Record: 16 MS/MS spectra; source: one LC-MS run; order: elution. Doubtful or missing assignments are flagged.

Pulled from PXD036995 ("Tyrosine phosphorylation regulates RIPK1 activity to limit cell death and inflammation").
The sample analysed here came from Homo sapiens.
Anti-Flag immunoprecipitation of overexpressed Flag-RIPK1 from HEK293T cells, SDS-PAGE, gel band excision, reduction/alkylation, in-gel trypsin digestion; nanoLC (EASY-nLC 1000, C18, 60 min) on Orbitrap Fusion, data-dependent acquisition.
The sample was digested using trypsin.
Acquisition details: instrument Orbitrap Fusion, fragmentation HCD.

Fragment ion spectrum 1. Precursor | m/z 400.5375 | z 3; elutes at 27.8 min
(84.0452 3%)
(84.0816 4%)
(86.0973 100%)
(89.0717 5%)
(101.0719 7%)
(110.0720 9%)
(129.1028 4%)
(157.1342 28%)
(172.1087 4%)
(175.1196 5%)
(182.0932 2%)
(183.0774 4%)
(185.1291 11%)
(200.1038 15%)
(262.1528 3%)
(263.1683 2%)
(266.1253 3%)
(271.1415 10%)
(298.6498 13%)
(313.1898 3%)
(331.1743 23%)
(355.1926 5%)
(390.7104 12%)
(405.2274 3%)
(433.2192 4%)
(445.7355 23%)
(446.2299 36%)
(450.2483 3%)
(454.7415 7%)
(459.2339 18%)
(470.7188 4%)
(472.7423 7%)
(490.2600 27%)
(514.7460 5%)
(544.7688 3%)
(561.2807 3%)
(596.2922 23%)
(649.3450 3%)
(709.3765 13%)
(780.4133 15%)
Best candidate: unknown

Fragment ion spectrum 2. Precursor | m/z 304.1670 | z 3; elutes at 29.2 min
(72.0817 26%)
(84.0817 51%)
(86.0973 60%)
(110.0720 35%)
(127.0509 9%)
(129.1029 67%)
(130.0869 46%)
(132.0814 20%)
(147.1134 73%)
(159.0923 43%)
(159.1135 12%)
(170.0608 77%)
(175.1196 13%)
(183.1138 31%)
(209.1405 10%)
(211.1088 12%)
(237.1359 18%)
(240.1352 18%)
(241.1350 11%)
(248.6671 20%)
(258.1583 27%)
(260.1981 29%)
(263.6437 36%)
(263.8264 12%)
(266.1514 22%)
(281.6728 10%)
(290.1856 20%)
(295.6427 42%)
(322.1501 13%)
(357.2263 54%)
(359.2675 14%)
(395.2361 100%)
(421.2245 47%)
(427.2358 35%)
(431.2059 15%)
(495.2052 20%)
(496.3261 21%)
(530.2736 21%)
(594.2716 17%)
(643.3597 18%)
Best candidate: GN[Ammonia-loss]LM[Oxidation]HVLK
Probability correct: 70%
Assignments: 147.11 (y1), 260.20 (y2), 359.27 (y3), 496.33 (y4), 248.67 (y4++), 643.36 (y5), 427.24 (y7++), 129.10 (y1-H2O), 130.09 (y1-NH3), 395.24 (y7-CH4SO++), 127.05 (a2), 240.14 (a3), 495.21 (int. N[Ammonia-loss]LM[Oxidation]H), 72.08 (immonium V), 84.08 (immonium K-NH3), 86.10 (immonium L/I), 110.07 (immonium H)

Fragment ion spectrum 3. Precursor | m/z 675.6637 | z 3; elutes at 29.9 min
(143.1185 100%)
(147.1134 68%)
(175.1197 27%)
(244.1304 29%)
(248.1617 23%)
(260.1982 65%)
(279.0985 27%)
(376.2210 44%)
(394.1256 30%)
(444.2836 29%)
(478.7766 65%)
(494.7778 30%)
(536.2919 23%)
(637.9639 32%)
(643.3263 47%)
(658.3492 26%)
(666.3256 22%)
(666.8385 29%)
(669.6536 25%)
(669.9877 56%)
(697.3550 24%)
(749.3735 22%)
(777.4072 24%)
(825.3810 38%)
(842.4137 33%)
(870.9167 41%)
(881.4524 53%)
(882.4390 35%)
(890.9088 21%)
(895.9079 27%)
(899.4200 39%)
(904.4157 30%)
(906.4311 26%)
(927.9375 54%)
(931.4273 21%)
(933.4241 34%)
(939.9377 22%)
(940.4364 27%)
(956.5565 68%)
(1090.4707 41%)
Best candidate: [Carbamidomethyl]-LNNEEHNELREVDGTAK
Probability correct: 35%
Assignments: 147.11 (y1), 376.22 (y4), 494.78 (y9++), 749.37 (y13++), 870.92 (y15++), 927.94 (y16++), 825.38 (b13++), 904.42 (b15++), 939.94 (b16++), 895.91 (b15-NH3++), 931.43 (b16-NH3++), 143.12 (a1), 669.65 (prec-H2O+++), 669.99 (prec-NH3+++), 940.44 (b16++ M+1)

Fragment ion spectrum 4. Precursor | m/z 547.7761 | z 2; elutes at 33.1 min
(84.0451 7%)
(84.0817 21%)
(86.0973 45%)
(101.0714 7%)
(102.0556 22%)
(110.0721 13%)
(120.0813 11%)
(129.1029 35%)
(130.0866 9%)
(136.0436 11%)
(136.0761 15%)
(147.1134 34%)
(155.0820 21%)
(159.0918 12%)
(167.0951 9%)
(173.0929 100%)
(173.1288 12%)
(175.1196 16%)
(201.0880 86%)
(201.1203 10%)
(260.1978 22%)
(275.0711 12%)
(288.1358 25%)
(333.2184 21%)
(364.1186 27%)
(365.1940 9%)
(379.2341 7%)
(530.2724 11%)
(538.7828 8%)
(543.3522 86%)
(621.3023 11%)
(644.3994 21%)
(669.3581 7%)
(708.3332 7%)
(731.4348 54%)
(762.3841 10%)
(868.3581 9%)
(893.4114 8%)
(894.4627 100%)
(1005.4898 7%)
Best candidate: AEM[Dioxidation]STPLSVK
Probability correct: 90%
Assignments: 147.11 (y1), 333.22 (y3), 543.35 (y5), 644.40 (y6), 731.43 (y7), 894.46 (y8), 201.09 (b2), 364.12 (b3), 129.10 (y1-H2O), 130.09 (y1-NH3), 1005.49 (y9-H2O), 173.09 (a2), 84.05 (immonium E-H2O), 84.08 (immonium K-NH3), 86.10 (immonium L/I), 102.06 (immonium E)

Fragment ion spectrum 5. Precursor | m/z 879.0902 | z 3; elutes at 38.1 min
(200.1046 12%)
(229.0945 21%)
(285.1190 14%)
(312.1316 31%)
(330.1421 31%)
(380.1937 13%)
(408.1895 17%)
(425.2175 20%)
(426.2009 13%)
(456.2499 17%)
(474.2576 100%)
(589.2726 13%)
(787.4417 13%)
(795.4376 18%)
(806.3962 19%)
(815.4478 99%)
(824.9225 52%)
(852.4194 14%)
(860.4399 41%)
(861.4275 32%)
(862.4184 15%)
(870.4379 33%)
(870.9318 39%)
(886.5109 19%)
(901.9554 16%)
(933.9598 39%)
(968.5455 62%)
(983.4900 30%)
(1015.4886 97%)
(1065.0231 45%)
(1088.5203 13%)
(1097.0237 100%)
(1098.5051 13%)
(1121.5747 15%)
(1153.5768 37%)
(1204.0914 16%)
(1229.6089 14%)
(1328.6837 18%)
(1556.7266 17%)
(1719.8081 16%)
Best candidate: NGGTLYYM[Oxidation]APEH[Carbamidomethyl]LNDVNAKPTEK
Probability correct: 30%
Alternatives: NGGTLYYM[Oxidation]APE[Carbamidomethyl]HLNDVNAKPTEK (5%)
Assignments for the leading candidate: 474.26 (y4), 787.44 (y7), 886.51 (y8), 824.92 (y14++), 860.44 (y15++), 933.96 (y16++), 1015.49 (y17++), 1097.02 (y18++), 1153.58 (y19++), 1204.09 (y20++), 229.09 (b3), 330.14 (b4), 456.25 (y4-H2O), 901.96 (y16-CH4SO++), 983.49 (y17-CH4SO++), 1065.02 (y18-CH4SO++), 1088.52 (y18-NH3++), 312.13 (b4-H2O), 425.22 (b5-H2O), 426.20 (b5-NH3), 589.27 (b6-NH3)

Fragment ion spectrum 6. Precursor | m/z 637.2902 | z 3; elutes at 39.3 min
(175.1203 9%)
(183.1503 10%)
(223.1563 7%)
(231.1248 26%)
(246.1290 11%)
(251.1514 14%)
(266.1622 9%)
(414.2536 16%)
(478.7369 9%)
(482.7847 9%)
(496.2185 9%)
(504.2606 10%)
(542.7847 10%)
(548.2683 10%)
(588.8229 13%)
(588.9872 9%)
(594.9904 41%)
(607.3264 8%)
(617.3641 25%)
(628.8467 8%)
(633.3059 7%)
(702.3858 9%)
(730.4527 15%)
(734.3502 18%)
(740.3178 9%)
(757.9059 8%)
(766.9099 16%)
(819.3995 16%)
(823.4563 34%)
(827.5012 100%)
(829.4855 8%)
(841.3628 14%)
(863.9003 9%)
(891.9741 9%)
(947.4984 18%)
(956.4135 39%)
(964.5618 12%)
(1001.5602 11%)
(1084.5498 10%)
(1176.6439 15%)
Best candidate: SGNRPDVDDITEYC[Carbamidomethyl]P[Oxidation]R
Probability correct: 35%
Assignments: 175.12 (y1), 740.32 (y5), 841.36 (y6), 956.41 (b9)

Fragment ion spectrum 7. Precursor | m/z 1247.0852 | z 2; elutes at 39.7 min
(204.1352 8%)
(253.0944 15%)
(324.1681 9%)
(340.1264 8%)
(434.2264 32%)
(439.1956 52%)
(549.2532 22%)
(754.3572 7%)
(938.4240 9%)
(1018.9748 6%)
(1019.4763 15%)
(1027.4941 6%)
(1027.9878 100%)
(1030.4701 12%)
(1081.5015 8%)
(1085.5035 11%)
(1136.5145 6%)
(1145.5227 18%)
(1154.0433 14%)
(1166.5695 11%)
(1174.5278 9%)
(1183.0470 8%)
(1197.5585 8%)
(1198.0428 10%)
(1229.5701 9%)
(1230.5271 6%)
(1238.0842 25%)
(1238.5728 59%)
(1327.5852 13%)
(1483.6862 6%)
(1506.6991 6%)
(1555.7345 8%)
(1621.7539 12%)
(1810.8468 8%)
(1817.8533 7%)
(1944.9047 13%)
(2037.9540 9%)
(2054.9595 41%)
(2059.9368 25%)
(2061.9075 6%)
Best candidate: VSHDPFAQQRPYENFQN[Deamidated]TEGK
Probability correct: 99%
Assignments: 204.14 (y2), 434.23 (y4), 549.25 (y5), 938.42 (y8), 1230.53 (y10), 1327.59 (y11), 1483.69 (y12), 1810.85 (y15), 2054.96 (y17), 1027.99 (y17++), 1085.50 (y18++), 324.17 (b3), 439.20 (b4), 754.36 (b7), 1166.57 (b10), 1555.73 (b13), 1944.90 (b16), 2059.94 (b17), 1030.47 (b17++), 1145.52 (b19++), 2037.95 (y17-NH3), 1018.97 (y17-H2O++), 1019.48 (y17-NH3++), 1136.51 (b19-H2O++), 1238.08 (prec-H2O++), 1238.57 (prec-NH3++), 253.09 (int. HD), 340.13 (int. SHD)

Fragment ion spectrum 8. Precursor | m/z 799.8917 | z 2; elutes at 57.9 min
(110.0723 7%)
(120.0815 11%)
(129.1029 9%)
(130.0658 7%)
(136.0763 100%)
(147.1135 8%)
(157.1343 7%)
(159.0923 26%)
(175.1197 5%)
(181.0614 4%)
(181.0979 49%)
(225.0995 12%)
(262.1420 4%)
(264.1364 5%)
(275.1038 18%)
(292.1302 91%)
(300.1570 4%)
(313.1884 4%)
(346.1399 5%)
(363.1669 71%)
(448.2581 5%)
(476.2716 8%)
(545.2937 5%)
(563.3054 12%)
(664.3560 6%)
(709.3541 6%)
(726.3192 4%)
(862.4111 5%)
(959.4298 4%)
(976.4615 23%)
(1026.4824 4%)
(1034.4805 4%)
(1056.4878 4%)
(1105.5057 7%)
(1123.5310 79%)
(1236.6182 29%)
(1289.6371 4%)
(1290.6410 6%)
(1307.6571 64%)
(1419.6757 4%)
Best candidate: YQAIFD[Dehydrated]NTTSLTDK
Probability correct: 70%
Alternatives: YQAIFDNT[Dehydrated]TSLTDK (20%)
Assignments for the leading candidate: 147.11 (y1), 262.14 (y2), 476.27 (y4), 563.31 (y5), 664.36 (y6), 976.46 (y9), 1123.53 (y10), 1236.62 (y11), 1307.66 (y12), 292.13 (b2), 363.17 (b3), 129.10 (y1-H2O), 545.29 (y5-H2O), 862.41 (y8-NH3), 959.43 (y9-NH3), 1289.64 (y12-H2O), 1290.64 (y12-NH3), 709.35 (y13-H2O++), 275.10 (b2-NH3), 346.14 (b3-NH3), 1105.51 (b10-H2O), 264.14 (a2), 313.19 (int. QAI), 120.08 (immonium F), 136.08 (immonium Y)

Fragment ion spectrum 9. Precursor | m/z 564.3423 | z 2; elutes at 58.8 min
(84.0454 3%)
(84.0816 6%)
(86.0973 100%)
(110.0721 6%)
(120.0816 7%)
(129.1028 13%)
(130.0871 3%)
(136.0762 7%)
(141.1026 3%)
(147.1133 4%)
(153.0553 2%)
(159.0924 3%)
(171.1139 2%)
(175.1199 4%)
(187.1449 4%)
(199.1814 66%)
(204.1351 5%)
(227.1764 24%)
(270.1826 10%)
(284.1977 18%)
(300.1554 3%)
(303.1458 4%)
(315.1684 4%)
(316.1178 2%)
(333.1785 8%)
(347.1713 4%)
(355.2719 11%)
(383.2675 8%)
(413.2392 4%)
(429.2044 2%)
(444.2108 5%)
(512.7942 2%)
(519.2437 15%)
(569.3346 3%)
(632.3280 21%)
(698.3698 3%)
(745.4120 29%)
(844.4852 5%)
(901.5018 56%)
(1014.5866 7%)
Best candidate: LLGVIIE[Carbamidomethyl]EGK
Probability correct: 75%
Assignments: 147.11 (y1), 204.14 (y2), 333.18 (y3), 519.24 (y4), 632.33 (y5), 745.41 (y6), 844.49 (y7), 901.50 (y8), 1014.59 (y9), 227.18 (b2), 284.20 (b3), 383.27 (b4), 129.10 (y1-H2O), 130.09 (y1-NH3), 315.17 (y3-H2O), 199.18 (a2), 355.27 (a4), 171.11 (int. LG), 270.18 (int. LGV), 300.16 (int. IE[Carbamidomethyl]), 316.12 (int. E[Carbamidomethyl]E), 413.24 (int. IIE[Carbamidomethyl]), 84.05 (immonium E-H2O), 84.08 (immonium K-NH3), 86.10 (immonium L/I)

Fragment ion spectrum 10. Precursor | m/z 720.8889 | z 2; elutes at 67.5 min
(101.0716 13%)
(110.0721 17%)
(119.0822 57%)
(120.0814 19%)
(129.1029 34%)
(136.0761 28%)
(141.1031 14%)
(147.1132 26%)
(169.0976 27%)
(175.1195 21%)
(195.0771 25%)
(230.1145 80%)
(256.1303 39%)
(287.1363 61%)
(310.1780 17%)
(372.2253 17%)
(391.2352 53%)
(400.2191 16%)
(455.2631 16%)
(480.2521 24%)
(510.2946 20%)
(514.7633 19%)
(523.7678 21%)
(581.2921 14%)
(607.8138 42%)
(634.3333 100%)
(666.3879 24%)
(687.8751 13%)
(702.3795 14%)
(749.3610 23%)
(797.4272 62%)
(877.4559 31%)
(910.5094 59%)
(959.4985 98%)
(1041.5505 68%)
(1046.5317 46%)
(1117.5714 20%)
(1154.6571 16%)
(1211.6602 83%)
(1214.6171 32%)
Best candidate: TQGLMIMK[Formyl]TVYK
Probability correct: 90%
Assignments: 147.11 (y1), 310.18 (y2), 510.29 (y4), 666.39 (y5), 797.43 (y6), 910.51 (y7), 1041.55 (y8), 1211.66 (y10), 230.11 (b2), 287.14 (b3), 400.22 (b4), 129.10 (y1-H2O), 391.24 (y3-H2O), 372.23 (a4), 101.07 (immonium Q), 136.08 (immonium Y)

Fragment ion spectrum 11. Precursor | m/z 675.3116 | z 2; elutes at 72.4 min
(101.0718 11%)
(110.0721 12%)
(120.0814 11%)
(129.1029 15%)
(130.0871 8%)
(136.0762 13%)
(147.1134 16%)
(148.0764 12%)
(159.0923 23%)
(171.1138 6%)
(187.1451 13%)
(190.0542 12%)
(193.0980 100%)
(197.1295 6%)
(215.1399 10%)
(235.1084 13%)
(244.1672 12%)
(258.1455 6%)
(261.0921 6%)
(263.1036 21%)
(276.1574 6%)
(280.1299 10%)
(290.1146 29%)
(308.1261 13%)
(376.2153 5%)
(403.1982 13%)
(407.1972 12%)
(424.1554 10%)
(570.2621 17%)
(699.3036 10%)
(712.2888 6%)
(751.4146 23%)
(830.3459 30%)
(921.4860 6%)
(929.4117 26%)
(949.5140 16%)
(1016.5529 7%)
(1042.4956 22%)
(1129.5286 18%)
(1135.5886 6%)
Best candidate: [Carbamidomethyl]-YSLVMEYMEK
Probability correct: 80%
Assignments: 147.11 (y1), 276.16 (y2), 407.20 (y3), 570.26 (y4), 699.30 (y5), 830.35 (y6), 929.41 (y7), 1042.50 (y8), 1129.53 (y9), 308.13 (b2), 129.10 (y1-H2O), 130.09 (y1-NH3), 258.15 (y2-H2O), 290.11 (b2-H2O), 403.20 (b3-H2O), 193.10 (a1), 280.13 (a2), 261.09 (int. ME), 424.16 (int. MEY), 136.08 (immonium Y)

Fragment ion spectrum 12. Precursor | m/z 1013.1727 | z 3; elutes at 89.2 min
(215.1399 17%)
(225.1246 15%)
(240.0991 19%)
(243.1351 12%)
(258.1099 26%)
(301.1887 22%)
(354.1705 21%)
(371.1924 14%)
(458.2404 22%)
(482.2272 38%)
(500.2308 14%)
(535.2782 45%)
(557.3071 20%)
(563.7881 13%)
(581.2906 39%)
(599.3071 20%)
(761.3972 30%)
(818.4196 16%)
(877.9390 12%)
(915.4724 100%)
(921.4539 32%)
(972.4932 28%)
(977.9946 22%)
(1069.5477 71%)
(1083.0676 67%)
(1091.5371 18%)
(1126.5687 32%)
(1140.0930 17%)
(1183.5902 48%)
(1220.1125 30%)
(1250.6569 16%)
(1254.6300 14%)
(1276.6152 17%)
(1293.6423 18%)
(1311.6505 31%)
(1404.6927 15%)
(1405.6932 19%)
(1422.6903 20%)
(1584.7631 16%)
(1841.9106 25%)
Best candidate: no peptide assigned

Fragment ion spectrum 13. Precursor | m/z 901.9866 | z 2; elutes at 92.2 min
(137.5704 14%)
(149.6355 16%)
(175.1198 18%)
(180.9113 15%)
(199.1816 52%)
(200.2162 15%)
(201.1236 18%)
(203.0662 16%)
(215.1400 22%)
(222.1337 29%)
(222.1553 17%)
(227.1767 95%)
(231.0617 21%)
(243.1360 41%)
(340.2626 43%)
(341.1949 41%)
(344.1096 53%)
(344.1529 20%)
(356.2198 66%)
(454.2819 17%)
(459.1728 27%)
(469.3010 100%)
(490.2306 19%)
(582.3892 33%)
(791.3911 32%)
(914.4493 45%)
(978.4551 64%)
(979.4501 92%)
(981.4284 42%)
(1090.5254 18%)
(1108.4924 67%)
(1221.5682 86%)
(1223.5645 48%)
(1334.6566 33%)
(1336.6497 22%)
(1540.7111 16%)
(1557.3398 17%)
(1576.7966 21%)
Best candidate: IILEIIEGMC[Propionamide]YLHGK
Probability correct: 75%
Assignments: 341.19 (y3), 454.28 (y4), 791.39 (y6), 979.45 (y8), 490.23 (y8++), 1108.49 (y9), 1221.57 (y10), 1334.66 (y11), 1576.80 (y13), 227.18 (b2), 340.26 (b3), 469.30 (b4), 582.39 (b5), 199.18 (a2), 215.14 (int. LE-CO), 243.14 (int. LE), 356.22 (int. ILE)

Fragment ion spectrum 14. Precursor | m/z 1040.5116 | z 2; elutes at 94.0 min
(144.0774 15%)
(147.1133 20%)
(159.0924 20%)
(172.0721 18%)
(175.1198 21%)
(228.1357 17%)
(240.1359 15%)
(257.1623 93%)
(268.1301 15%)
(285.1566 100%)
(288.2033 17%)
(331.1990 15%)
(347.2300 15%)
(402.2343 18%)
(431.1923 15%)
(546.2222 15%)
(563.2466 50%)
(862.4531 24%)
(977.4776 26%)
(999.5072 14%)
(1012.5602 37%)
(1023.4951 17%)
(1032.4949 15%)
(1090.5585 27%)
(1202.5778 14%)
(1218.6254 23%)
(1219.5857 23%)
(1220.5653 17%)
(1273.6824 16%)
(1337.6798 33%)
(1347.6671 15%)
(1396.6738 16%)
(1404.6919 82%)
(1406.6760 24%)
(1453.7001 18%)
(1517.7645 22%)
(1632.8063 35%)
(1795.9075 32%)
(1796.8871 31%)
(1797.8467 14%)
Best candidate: [Carbamidomethyl]-NLYDIGEQLDSEDLASLK
Probability correct: 40%
Assignments: 147.11 (y1), 347.23 (y3), 862.45 (y8), 977.48 (y9), 1090.56 (y10), 1218.63 (y11), 1347.67 (y12), 1404.69 (y13), 1517.76 (y14), 1632.81 (y15), 172.07 (b1), 285.16 (b2), 563.25 (b4), 268.13 (b2-NH3), 431.19 (b3-NH3), 546.22 (b4-NH3), 144.08 (a1), 257.16 (a2)

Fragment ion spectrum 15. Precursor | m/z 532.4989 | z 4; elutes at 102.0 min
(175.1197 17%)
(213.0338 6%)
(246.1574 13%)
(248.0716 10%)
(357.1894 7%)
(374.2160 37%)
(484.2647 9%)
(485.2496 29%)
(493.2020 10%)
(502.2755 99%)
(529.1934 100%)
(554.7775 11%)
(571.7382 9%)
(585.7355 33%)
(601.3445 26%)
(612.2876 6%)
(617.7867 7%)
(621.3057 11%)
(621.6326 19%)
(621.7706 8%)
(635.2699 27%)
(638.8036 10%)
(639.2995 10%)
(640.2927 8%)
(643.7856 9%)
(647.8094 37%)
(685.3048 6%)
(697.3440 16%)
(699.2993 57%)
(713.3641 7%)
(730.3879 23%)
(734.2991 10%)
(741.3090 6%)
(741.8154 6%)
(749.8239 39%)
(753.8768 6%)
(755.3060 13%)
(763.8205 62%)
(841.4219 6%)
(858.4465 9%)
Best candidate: SC[Carbamidomethyl]QMNLVADLVQEVQQAR with a calcium ion in place of two protons (+37.947 Da) (unlocalised)
Probability correct: 90%
Assignments: 175.12 (y1), 246.16 (y2), 374.22 (y3), 502.28 (y4), 601.34 (y5), 730.39 (y6), 858.45 (y7), 612.29 (y10++), 647.81 (y11++), 697.34 (y12++), 248.07 (b2), 734.30 (b6), 357.19 (y3-NH3), 484.26 (y4-H2O), 485.25 (y4-NH3), 713.36 (y6-NH3), 841.42 (y7-NH3), 638.80 (y11-H2O++), 639.30 (y11-NH3++)

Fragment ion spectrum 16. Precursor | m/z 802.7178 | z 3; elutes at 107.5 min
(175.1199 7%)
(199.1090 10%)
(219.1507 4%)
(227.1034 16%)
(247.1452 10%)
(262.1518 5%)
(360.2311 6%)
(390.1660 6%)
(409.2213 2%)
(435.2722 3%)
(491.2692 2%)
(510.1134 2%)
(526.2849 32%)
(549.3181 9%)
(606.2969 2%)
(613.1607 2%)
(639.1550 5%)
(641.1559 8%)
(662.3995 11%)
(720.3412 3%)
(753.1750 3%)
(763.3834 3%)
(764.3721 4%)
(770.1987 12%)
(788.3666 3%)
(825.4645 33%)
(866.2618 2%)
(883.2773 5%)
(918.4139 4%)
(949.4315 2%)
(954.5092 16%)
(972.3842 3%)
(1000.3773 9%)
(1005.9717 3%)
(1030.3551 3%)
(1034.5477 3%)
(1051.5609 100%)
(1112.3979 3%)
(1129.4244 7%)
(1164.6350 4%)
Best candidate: VFIMDNC[Trioxidation]EELIPEYLNFIR
Probability correct: 85%
Assignments: 175.12 (y1), 435.27 (y3), 549.32 (y4), 662.40 (y5), 825.46 (y6), 954.51 (y7), 1051.56 (y8), 526.28 (y8++), 1164.64 (y9), 247.15 (b2), 360.23 (b3), 491.27 (b4), 606.30 (b5), 720.34 (b6), 1000.38 (b8), 1129.42 (b9), 949.43 (y15-H2O++), 1112.40 (b9-NH3), 219.15 (a2), 972.38 (a8), 199.11 (int. PE-CO), 227.10 (int. PE), 390.17 (int. PEY), 510.11 (int. DNC[Trioxidation]E)